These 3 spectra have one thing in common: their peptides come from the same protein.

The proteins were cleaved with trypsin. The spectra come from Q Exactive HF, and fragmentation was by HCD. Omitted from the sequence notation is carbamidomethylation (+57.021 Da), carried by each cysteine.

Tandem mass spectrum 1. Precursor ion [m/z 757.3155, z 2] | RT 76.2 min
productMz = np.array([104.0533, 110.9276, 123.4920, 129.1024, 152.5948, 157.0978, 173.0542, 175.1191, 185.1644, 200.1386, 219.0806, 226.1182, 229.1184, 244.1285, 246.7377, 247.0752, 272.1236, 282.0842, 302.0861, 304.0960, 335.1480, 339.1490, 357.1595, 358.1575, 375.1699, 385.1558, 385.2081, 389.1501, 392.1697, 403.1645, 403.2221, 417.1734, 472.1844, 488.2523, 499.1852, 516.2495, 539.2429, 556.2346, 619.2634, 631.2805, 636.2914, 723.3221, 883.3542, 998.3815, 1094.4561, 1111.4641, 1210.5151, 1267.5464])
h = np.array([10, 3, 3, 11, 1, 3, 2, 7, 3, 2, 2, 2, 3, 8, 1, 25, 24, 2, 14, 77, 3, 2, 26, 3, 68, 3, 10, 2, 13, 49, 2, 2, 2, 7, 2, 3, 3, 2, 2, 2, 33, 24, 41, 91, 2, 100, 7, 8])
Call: MDGVIDCSPFGCR (prob. 99%)
Fragment ions: 104.05 -> imm. M; 129.10 -> int(GV-CO); 157.10 -> int(GV); 173.05 -> int(DG); 175.12 -> y1; 219.08 -> a2; 229.12 -> int(ID); 247.08 -> b2; 272.12 -> int(DGV); 304.10 -> b3; 335.15 -> y2; 375.17 -> a4; 385.16 -> b4-H2O; 385.21 -> int(DGVI); 389.15 -> int(IDC); 392.17 -> y3; 403.16 -> b4; 488.25 -> a5; 516.25 -> b5; 539.24 -> y4; 556.23 -> y9++; 619.26 -> y5-NH3; 631.28 -> b6; 636.29 -> y5; 723.32 -> y6; 883.35 -> y7; 998.38 -> y8; 1111.46 -> y9; 1210.52 -> y10; 1267.55 -> y11

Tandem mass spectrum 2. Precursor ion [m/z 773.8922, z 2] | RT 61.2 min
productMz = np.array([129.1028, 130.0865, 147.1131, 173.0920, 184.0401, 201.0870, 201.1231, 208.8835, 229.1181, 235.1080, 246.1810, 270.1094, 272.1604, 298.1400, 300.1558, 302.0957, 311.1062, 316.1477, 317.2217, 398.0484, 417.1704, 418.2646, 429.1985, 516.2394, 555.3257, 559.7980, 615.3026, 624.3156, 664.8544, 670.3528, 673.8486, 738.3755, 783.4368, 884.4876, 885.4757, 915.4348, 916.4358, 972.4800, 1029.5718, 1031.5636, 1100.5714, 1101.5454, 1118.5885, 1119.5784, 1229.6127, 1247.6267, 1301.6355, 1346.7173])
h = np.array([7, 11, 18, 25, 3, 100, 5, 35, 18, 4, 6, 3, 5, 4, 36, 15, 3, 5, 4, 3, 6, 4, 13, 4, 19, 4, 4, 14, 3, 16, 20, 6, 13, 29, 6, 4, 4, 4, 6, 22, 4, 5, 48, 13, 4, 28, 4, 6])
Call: AEVESFTLDHTAVK (prob. 99%)
Fragment ions: 129.10 -> y1-H2O; 130.09 -> y1-NH3; 147.11 -> y1; 173.09 -> a2; 201.09 -> b2; 201.12 -> int(EV-CO); 229.12 -> int(EV); 235.11 -> int(SF); 246.18 -> y2; 272.16 -> a3; 300.16 -> b3; 317.22 -> y3; 418.26 -> y4; 429.20 -> b4; 516.24 -> b5; 555.33 -> y5; 559.80 -> y10++; 615.30 -> y11-H2O++; 624.32 -> y11++; 664.85 -> y12-H2O++; 670.35 -> y6; 673.85 -> y12++; 738.38 -> y13++; 783.44 -> y7; 884.49 -> y8; 1031.56 -> y9; 1100.57 -> y10-H2O; 1101.55 -> y10-NH3; 1118.59 -> y10; 1229.61 -> y11-H2O; 1247.63 -> y11; 1346.72 -> y12

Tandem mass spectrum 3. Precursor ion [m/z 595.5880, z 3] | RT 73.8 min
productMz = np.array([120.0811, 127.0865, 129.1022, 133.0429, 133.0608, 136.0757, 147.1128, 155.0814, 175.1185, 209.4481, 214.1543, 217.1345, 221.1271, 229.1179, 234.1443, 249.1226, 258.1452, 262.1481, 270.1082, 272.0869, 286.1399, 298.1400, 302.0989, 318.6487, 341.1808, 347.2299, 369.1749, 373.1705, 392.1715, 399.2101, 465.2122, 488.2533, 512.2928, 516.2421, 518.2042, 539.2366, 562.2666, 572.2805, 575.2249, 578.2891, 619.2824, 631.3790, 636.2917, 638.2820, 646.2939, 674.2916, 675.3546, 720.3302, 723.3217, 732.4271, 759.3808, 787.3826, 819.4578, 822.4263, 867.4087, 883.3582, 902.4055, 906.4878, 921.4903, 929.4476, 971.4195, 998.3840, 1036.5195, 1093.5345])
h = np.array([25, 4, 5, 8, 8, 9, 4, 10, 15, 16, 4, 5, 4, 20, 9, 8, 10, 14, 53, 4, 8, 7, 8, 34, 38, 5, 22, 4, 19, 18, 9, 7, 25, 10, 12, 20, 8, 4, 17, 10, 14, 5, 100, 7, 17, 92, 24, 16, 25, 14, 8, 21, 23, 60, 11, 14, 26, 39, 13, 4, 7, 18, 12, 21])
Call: DRMDGVIDCSPFGCR (prob. 99%)
Fragment ions: 120.08 -> imm. F; 133.04 -> imm. C(cam); 175.12 -> y1; 318.65 -> y5++; 392.17 -> y3; 518.20 -> b4; 539.24 -> y4; 575.22 -> b5; 636.29 -> y5; 646.29 -> a6; 674.29 -> b6; 723.32 -> y6; 759.38 -> a7; 787.38 -> b7; 883.36 -> y7; 902.41 -> b8; 998.38 -> y8

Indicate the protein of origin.
S-ribosylhomocysteine lyase (luxS, A0A3Q8CX78, Liquorilactobacillus hordei).

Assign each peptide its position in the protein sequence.
AEVESFTLDHTAVK (2-15), DRMDGVIDCSPFGCR (66-80), MDGVIDCSPFGCR (68-80).

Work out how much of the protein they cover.
19% of the sequence (29 out of 156 residues).